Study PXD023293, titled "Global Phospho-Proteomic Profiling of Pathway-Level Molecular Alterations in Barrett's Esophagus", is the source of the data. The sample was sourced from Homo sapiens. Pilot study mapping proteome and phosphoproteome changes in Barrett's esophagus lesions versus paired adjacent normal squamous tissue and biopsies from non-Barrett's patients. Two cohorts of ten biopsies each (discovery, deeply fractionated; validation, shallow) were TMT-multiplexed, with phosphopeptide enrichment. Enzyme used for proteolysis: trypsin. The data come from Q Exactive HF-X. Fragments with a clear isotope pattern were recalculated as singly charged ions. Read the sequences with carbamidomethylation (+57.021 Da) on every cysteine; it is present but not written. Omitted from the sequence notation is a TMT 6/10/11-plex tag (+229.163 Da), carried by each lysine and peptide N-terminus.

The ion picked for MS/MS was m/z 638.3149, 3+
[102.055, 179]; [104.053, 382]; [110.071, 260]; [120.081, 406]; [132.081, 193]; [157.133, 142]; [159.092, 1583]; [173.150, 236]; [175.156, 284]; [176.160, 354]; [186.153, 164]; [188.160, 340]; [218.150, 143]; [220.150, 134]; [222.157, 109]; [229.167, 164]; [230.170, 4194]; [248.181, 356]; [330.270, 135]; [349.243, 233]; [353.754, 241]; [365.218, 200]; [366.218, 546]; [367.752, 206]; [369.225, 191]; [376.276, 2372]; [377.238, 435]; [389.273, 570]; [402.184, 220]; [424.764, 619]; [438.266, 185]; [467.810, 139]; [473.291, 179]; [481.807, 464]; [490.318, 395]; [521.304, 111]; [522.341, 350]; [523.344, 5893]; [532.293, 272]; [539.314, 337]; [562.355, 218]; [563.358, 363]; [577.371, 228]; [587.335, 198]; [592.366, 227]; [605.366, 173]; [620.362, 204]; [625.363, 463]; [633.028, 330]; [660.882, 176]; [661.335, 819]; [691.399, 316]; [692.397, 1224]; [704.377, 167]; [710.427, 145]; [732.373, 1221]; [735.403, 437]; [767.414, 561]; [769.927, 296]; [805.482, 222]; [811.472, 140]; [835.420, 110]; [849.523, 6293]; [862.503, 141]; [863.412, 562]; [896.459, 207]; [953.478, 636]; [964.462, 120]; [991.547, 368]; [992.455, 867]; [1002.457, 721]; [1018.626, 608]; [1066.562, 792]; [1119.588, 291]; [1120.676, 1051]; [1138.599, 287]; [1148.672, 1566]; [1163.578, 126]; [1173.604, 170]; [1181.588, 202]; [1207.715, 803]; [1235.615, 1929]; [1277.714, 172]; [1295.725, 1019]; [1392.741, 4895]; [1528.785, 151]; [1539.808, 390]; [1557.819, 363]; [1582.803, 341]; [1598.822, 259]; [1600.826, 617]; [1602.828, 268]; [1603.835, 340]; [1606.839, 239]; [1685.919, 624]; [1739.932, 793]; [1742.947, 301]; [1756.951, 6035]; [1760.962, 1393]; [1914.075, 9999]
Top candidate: STNEAMEWMNNK, high
Modifications: only the fixed ones
Chemical formula: C75[13C]8H131N19[15N]2O26S2
Matched intensity: 18%
Backbone bonds with an ion: 8 of 11
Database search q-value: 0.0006
Protein: Heat shock 70 kDa protein 4 (HSPA4, P34932)
Protein's organism: Homo sapiens
Fragment annotation: 230.17: whole tag; 376.28: y1; 159.09: W immonium; 732.37: b5; 992.46: b7; 661.34: b4; 863.41: b6; 735.40: y4; 490.32: y2; 104.05: M immonium; 532.29: b3; 587.34: y3-NH3; 102.06: E immonium; 473.29: y2-NH3; 704.38: a5; 964.46: a7; 835.42: a6